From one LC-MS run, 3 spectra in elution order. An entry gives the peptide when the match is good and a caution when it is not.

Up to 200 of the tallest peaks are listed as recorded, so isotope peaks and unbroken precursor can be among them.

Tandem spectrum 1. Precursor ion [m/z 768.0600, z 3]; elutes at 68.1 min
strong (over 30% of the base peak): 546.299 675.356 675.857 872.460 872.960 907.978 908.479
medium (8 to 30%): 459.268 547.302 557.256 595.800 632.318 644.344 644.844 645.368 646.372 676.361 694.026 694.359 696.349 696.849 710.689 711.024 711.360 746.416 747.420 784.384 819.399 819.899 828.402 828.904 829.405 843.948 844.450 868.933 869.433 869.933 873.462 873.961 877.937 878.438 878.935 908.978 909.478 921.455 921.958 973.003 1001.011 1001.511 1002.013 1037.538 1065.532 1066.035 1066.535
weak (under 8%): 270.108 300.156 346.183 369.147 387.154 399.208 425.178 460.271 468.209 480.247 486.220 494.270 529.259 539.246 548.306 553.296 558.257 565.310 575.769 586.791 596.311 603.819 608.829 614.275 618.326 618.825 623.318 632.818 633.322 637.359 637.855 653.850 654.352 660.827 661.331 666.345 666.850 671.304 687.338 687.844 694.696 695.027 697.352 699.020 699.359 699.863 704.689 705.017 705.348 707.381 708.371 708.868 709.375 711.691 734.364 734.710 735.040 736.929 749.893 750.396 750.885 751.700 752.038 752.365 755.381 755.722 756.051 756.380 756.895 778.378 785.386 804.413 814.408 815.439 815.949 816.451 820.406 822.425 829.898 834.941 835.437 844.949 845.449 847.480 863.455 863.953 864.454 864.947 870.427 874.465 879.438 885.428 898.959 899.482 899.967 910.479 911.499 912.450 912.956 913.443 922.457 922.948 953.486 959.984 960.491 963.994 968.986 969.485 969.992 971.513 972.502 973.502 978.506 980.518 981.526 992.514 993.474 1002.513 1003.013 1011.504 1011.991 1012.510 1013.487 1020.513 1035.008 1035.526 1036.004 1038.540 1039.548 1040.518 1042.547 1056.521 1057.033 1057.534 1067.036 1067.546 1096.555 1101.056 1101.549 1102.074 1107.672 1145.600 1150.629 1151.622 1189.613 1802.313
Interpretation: VAEGEAGGITQHIGAYTVSINGR via the M+2 peak
Chance of being right: 99%
Elemental formula: C98H158N30O34
Ions assigned: b3 300.156; y3 346.183; int AEGE 387.154; y4 459.268; y4 isotope 460.271; b5-H2O 468.209; b5 486.220; a6 529.259; b6-H2O 539.246; y5 546.299; y5 isotope 547.302; y5 2nd isotope 548.306; b6 557.256; b6 isotope 558.257; b7 614.275; b13-H2O++ 623.318; b13++ 632.318; b13++ isotope 632.818; b13++ 2nd isotope 633.322; y12++ 644.344; y12++ isotope 644.844; y6 645.368; y6 isotope 646.372; b14++ 660.827; b14++ isotope 661.331; b8 671.304; b15-H2O++ 687.338; b15-H2O++ isotope 687.844; b15++ 696.349; b15++ isotope 696.849; b15++ 2nd isotope 697.352; y13++ 708.371; y13++ isotope 708.868; y13++ 2nd isotope 709.375; y21+++ 710.689; y21+++ isotope 711.024; y21+++ 2nd isotope 711.360; y21+++ 3rd isotope 711.691; y22+++ 734.364; y7 746.416; y7 isotope 747.420; y14-H2O++ 749.893; y14-H2O++ isotope 750.396; b9 784.384; b9 isotope 785.386; y15++ 815.439; b17-H2O++ 819.399; b17-H2O++ isotope 819.899; b17-H2O++ 2nd isotope 820.406; b17++ 828.402; b17++ isotope 828.904; b17++ 2nd isotope 829.405; y16-H2O++ 834.941; y16-H2O++ isotope 835.437; y16++ 843.948; y16++ isotope 844.450; y16++ 2nd isotope 844.949; y16++ 3rd isotope 845.449; y17-H2O++ 863.455; y17-H2O++ isotope 863.953; y17-H2O++ 2nd isotope 864.454; b18-H2O++ 868.933; b18-NH3++ 869.433; b18-NH3++ isotope 869.933; b18-NH3++ 2nd isotope 870.427; y17++ 872.460; y17++ isotope 872.960; y17++ 2nd isotope 873.462; y17++ 3rd isotope 873.961; b18++ 877.937; b18++ isotope 878.438; b18++ 2nd isotope 878.935; b18++ 3rd isotope 879.438; b10 885.428; y18++ 907.978; y18++ isotope 908.479; y18++ 2nd isotope 908.978; y18++ 3rd isotope 909.478; b19-H2O++ 912.450; b19-H2O++ isotope 912.956; b19++ 921.455; b19++ isotope 921.958; b19++ 2nd isotope 922.457; y19-NH3++ 963.994; b20-H2O++ 968.986; b20-H2O++ isotope 969.485; b20-H2O++ 2nd isotope 969.992; y19++ 972.502; y19++ isotope 973.003; y19++ 2nd isotope 973.502; y9 980.518; y9 isotope 981.526; y20++ 1001.011; y20++ isotope 1001.511; y20++ 2nd isotope 1002.013; y20++ 3rd isotope 1002.513; b11 1013.487; y10-NH3 1020.513; b21++ 1035.008; y10 1037.538; y10 isotope 1038.540; y10 2nd isotope 1039.548; y21-H2O++ 1056.521; y21++ 1065.532; y21++ isotope 1066.035; y21++ 2nd isotope 1066.535; y21++ 3rd isotope 1067.036; y22++ 1101.056; y22++ isotope 1101.549; y11 1150.629; y11 isotope 1151.622

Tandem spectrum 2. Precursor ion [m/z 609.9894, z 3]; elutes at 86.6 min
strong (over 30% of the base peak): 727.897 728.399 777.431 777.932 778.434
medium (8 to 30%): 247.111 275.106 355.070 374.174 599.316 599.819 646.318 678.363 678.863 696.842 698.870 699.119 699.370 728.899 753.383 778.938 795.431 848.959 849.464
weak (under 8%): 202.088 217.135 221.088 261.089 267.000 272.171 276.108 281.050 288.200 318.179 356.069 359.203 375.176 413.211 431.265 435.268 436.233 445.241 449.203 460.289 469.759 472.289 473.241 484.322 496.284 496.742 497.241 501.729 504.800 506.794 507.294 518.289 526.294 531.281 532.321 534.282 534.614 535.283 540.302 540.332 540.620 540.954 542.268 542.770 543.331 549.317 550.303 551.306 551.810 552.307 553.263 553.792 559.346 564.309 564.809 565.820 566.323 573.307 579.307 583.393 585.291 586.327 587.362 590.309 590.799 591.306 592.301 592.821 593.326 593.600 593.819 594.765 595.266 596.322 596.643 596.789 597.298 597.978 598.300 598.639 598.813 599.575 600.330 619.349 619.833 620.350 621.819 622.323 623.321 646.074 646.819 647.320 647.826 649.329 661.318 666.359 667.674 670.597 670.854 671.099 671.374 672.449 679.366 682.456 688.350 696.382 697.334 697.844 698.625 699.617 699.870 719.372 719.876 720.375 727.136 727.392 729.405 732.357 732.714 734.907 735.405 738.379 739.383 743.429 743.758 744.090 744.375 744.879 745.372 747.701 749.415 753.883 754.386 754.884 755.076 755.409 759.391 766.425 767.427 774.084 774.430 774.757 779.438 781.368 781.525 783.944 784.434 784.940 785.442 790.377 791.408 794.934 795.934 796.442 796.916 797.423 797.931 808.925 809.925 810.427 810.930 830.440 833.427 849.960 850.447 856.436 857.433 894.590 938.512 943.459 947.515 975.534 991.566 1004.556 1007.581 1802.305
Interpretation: MEVILDN(+0.98)PYILIHEK
Chance of being right: 30%
Next best: MEIVLDN(+0.98)PYILIHEK - 10%; none of these - 60%
These differ by one swap of neighbours.
Ions assigned, assuming the first: b2 261.089; y3 413.211; b4 473.241; y8++ 506.794; y8++ isotope 507.294; y4 526.294; y9++ 564.309; y9++ isotope 564.809; b5 586.327; y10++ 621.819; y10++ isotope 622.323; y11++ 678.363; y11++ isotope 678.863; y11++ 2nd isotope 679.366; y12++ 734.907; y12++ isotope 735.405; y13++ 784.434; y13++ isotope 784.940; y13++ 2nd isotope 785.442; y14++ 848.959; y14++ isotope 849.464; y14++ 2nd isotope 849.960

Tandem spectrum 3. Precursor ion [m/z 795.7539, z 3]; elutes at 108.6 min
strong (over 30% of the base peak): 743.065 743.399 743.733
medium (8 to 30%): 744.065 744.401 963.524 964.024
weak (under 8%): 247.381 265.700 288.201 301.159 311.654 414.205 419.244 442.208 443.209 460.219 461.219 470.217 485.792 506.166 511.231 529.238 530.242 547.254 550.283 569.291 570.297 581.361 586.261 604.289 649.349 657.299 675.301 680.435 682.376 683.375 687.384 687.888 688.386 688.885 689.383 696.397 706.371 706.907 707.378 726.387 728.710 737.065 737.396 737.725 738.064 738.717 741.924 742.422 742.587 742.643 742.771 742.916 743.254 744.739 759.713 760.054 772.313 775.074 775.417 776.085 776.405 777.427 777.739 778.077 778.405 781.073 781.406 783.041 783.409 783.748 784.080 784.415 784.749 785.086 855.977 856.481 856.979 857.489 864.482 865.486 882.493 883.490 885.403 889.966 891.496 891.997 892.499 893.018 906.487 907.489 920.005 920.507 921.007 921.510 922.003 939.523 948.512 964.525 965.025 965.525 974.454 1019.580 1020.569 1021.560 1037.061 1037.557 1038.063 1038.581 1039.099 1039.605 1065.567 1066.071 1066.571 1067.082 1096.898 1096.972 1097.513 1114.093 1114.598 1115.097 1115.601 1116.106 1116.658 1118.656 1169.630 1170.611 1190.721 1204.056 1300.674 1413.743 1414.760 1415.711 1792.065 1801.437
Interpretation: GTPGFSGADLANLVN(+0.98)EAALLAARR
Chance of being right: 45%
Next best: GTPGFSGADLAN(+0.98)LVNEAALLAARR - 35%; none of these - 20%
These differ only in where the modification sits.
Ions assigned, assuming the first: b5-H2O 442.208; b5-H2O isotope 443.209; b5 460.219; b5 isotope 461.219; y9++ 485.792; b6-H2O 529.238; b6-H2O isotope 530.242; b6 547.254; b7-H2O 586.261; b8-H2O 657.299; y14++ 741.924; y14++ isotope 742.422; y22+++ 743.065; y22+++ isotope 743.399; y22+++ 2nd isotope 743.733; y22+++ 3rd isotope 744.065; y16++ 855.977; y16++ isotope 856.481; y16++ 2nd isotope 856.979; y17-H2O++ 882.493; b10-H2O 885.403; y17++ 891.496; y17++ isotope 891.997; y17++ 2nd isotope 892.499; y18++ 920.005; y18++ isotope 920.507; y18++ 2nd isotope 921.007; y18++ 3rd isotope 921.510; y19++ 963.524; y19++ isotope 964.024; y19++ 2nd isotope 964.525; y19++ 3rd isotope 965.025; b11 974.454; y20++ 1037.061; y20++ isotope 1037.557; y20++ 2nd isotope 1038.063; y21++ 1065.567; y21++ isotope 1066.071; y21++ 2nd isotope 1066.571; y22++ 1114.093; y22++ isotope 1114.598; y22++ 2nd isotope 1115.097; y22++ 3rd isotope 1115.601

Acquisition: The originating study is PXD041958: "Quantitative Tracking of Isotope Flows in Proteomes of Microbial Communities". The study develops a proteomic stable isotope probing method that identifies and quantifies 15N incorporation into thousands of proteins from microbial community samples. It was validated with acid mine drainage biofilm standards of known 15N enrichment and then used to follow 15N flow from established into regrowing biofilms over time. These runs are repeat injections of one dynamic SIP sample at the first time point. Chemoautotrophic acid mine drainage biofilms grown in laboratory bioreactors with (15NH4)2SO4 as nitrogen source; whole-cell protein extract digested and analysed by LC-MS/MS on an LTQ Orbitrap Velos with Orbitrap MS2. The sample: organism: acid mine drainage microbial community; material: biofilm; time: time point 0; setting: laboratory bioreactor, 40 °C, aerobic. Protease for the digest: trypsin. Fragmentation was carried out by CID, with LTQ Orbitrap Velos as the instrument.